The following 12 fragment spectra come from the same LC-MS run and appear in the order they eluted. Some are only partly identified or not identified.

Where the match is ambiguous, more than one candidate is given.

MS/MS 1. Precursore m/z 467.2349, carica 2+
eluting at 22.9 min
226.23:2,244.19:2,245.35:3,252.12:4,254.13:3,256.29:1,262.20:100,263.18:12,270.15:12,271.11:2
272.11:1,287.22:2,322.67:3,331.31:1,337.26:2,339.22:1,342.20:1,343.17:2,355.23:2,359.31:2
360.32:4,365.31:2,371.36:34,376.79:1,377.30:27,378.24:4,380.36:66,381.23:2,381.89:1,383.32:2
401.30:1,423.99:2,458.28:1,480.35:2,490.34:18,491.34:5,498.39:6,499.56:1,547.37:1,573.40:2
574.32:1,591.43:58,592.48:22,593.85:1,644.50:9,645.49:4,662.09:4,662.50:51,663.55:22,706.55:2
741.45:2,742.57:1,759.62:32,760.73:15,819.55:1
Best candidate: unidentified

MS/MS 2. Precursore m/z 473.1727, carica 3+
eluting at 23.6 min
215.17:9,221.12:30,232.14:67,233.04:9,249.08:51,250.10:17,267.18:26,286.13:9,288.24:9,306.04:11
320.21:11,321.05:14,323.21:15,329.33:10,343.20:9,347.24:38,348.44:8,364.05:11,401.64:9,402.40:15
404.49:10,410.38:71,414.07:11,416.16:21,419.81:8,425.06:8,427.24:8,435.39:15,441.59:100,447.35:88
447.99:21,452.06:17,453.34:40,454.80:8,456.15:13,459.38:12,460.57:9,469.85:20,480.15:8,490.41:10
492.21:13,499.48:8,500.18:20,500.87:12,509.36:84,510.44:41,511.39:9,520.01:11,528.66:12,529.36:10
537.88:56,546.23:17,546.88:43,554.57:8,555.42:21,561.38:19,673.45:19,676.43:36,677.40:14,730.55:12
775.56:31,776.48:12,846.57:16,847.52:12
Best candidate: unknown

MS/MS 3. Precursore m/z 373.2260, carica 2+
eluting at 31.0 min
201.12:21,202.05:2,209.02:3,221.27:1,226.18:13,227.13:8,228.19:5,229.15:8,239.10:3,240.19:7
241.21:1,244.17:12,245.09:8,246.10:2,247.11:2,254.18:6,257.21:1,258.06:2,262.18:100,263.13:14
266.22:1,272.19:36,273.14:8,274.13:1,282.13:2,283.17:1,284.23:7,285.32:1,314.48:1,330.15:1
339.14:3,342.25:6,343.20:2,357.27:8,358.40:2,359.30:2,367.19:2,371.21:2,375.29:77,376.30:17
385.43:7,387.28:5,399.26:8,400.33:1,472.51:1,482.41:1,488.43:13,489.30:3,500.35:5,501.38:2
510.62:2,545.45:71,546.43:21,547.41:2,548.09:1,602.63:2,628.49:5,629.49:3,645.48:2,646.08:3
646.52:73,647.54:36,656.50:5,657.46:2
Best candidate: SIGLEVK [35%]; alternatively VTGILDK [30%]; alternatively other [35%]
The fragments do not clearly separate these candidates.
Assigned peaks (best match):
| m/z | ion |
|---|---|
| 375.29 | y(3) |
| 488.43 | y(4) |
| 545.45 | y(5) |
| 201.12 | b(2) |
| 371.21 | b(4) |
| 500.35 | b(5) |
| 229.15 | y(2)-NH3 |
| 357.27 | y(3)-H2O |
| 240.19 | b(3)-H2O |
| 358.40 | y(3)-H2O M+1 |
| 376.30 | y(3) M+1 |
| 489.30 | y(4) M+1 |
| 501.38 | b(5) M+1 |
| 546.43 | y(5) M+1 |

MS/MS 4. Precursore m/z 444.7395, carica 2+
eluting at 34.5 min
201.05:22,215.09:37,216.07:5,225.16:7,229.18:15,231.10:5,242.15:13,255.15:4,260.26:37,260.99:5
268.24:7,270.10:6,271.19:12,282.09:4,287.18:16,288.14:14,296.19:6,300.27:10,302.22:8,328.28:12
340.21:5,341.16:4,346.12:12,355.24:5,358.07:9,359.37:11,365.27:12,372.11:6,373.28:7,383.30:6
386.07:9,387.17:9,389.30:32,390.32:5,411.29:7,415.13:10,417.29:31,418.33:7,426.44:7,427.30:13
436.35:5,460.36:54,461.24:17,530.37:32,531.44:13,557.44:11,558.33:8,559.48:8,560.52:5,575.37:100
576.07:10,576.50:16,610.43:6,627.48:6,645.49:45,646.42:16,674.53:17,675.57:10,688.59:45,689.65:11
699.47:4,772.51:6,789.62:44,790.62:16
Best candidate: unassigned

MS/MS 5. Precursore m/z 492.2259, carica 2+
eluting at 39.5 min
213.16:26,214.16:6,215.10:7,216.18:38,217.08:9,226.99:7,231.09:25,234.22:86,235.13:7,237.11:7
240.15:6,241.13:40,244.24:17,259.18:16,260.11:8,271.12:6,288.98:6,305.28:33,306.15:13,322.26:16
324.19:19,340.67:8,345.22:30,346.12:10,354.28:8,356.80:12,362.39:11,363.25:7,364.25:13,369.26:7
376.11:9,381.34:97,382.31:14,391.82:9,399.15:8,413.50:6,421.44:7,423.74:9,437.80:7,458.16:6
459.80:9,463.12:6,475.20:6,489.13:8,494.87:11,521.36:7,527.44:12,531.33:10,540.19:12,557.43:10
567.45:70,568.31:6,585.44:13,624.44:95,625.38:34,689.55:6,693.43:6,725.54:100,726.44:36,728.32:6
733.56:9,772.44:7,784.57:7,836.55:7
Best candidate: EETGWFSK [85%]; alternatively other [15%]
Error: -2.4 ppm
Cleavages seen: 5 of 7
Assigned peaks:
| m/z | ion |
|---|---|
| 234.22 | y(2) |
| 381.34 | y(3) |
| 567.45 | y(4) |
| 624.44 | y(5) |
| 725.54 | y(6) |
| 259.18 | b(2) |
| 364.25 | y(3)-NH3 |
| 836.55 | y(7)-H2O |
| 241.13 | b(2)-H2O |
| 382.31 | y(3) M+1 |
| 568.31 | y(4) M+1 |
| 625.38 | y(5) M+1 |
| 726.44 | y(6) M+1 |

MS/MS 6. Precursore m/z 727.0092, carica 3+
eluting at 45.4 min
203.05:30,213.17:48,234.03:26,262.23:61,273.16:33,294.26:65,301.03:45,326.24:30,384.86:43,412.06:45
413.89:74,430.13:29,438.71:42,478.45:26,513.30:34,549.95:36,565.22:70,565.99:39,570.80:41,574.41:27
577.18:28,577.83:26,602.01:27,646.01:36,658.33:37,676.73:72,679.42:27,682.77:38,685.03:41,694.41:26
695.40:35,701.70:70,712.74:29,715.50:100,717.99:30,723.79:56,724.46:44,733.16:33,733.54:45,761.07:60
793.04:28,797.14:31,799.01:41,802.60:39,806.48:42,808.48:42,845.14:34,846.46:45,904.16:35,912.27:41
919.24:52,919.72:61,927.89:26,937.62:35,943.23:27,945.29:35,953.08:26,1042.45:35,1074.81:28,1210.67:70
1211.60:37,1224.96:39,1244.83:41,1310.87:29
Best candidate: ETLLLYHVGSEENESSESR [98%]
Error: -0.9 ppm
Cleavages seen: 9 of 18
Assigned peaks:
| m/z | ion |
|---|---|
| 262.23 | y(2) |
| 478.45 | y(4) |
| 565.22 | y(5) |
| 694.41 | y(6) |
| 808.48 | y(7) |
| 937.62 | y(8) |
| 577.18 | y(10)^2 |
| 1210.67 | y(11) |
| 723.79 | y(13)^2 |
| 733.54 | b(6) |
| 1211.60 | y(11) M+1 |

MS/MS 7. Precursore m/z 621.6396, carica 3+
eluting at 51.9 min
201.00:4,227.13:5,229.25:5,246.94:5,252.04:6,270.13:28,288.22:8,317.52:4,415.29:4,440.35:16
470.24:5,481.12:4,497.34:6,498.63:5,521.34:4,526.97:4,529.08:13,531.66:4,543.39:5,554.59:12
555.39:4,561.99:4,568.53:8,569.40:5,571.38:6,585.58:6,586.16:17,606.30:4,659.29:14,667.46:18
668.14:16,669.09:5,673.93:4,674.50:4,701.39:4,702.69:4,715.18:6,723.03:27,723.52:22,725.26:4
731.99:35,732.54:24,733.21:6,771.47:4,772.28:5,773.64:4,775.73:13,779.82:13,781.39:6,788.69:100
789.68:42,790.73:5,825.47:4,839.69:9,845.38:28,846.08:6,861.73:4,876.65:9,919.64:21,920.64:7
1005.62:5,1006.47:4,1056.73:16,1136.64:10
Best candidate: SSLLEYNHMSFGGPPVK [99%]
Error: -3.4 ppm
Cleavages seen: 10 of 16
Assigned peaks:
| m/z | ion |
|---|---|
| 440.35 | y(4) |
| 497.34 | y(5) |
| 554.59 | y(6) |
| 919.64 | y(9) |
| 1056.73 | y(10) |
| 529.08 | y(10)^2 |
| 586.16 | y(11)^2 |
| 667.46 | y(12)^2 |
| 731.99 | y(13)^2 |
| 845.38 | y(15)^2 |
| 288.22 | b(3) |
| 723.03 | y(13)-H2O^2 |
| 788.69 | y(14)^2 or y(8) |
| 920.64 | y(9) M+1 |

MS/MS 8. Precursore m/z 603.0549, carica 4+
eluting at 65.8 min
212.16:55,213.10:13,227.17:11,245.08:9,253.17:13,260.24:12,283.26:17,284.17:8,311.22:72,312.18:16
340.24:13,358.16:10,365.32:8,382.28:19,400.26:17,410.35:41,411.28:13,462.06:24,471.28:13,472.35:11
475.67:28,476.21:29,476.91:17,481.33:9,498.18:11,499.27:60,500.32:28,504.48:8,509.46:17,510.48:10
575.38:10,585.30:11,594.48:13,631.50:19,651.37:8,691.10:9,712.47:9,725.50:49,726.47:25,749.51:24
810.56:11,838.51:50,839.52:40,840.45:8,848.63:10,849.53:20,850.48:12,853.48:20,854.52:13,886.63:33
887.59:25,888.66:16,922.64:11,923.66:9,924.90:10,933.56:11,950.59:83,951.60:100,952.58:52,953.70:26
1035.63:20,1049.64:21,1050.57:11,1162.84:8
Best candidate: HDFVPELIPNVVVPSDM[+15.9949]DELK [99%]
Error: -1.2 ppm
Cleavages seen: 14 of 20
Assigned peaks:
| m/z | ion |
|---|---|
| 260.24 | y(2) |
| 504.48 | y(4) |
| 651.37 | y(5) |
| 853.48 | y(7) |
| 950.59 | y(8) |
| 1049.64 | y(9) |
| 253.17 | b(2) |
| 400.26 | b(3) |
| 499.27 | b(4) |
| 725.50 | b(6) |
| 838.51 | b(7) |
| 951.60 | b(8) |
| 1162.84 | b(10) |
| 631.50 | b(11)^2 |
| 382.28 | b(3)-H2O |
| 481.33 | b(4)-H2O |
| 810.56 | a(7) |
| 933.56 | b(8)-H2O or y(8)-NH3 |
| 726.47 | b(6) M+1 |
| 854.52 | y(7) M+1 |
| 952.58 | b(8) M+1 |
| 1050.57 | y(9) M+1 |

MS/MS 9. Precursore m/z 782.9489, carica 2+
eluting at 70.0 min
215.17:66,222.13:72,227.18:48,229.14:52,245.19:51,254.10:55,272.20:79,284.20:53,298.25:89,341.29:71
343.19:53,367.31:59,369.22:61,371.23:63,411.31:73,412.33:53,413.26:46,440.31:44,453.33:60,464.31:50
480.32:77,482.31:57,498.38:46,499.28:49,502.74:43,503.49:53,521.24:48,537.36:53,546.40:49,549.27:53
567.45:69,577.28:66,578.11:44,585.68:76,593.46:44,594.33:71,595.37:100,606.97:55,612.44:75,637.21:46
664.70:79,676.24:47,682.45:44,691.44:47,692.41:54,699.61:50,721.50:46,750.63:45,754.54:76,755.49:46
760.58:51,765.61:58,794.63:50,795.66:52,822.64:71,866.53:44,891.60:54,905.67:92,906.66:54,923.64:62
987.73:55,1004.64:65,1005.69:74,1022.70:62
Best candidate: unknown

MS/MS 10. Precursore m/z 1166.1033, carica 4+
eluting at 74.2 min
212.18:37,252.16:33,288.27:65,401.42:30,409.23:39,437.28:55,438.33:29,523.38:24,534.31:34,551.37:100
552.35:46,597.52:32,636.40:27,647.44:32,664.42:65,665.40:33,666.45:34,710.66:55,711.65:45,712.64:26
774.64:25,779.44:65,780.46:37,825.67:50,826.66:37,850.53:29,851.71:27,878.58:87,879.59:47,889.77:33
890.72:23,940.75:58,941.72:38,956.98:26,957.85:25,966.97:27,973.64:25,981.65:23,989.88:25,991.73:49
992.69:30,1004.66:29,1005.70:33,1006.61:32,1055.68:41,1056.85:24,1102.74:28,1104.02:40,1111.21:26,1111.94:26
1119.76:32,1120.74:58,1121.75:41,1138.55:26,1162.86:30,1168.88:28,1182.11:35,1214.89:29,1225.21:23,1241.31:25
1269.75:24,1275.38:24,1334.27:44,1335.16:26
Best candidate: no reliable match

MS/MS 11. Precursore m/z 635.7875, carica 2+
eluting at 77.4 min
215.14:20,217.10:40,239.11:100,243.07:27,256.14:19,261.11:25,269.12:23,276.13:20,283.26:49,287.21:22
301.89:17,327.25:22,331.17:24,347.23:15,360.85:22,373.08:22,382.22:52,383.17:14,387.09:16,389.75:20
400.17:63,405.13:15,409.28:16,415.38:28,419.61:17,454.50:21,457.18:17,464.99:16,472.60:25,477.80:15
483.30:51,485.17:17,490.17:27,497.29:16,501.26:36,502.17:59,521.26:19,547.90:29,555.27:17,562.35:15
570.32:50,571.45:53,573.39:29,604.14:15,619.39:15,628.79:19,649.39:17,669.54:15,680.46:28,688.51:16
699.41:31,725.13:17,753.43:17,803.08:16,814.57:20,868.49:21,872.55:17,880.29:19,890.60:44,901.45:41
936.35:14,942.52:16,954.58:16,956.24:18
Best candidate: unassigned

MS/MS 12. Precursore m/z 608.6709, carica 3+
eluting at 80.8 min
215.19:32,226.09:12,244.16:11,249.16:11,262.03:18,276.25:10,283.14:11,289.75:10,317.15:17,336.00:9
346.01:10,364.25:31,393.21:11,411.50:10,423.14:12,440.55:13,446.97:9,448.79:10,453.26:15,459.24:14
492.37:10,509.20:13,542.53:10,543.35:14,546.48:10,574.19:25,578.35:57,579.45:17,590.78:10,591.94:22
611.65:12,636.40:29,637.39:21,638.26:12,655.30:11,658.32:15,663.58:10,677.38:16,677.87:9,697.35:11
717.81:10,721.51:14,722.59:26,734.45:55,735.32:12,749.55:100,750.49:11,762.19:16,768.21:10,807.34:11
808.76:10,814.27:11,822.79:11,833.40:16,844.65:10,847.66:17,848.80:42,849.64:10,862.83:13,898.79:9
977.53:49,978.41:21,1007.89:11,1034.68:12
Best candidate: unidentified

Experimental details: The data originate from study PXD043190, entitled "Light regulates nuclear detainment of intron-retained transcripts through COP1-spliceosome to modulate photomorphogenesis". Origin (species): Arabidopsis thaliana. Sample details: genotype: DCS4 overexpression (Flag tag); treatment: immunoprecipitation bait DCS4 (Flag tag). Proteins were digested with trypsin. Fragmentation was carried out by HCD, with Orbitrap Fusion as the instrument. MS2 resolution: low (0.5 m/z tolerance).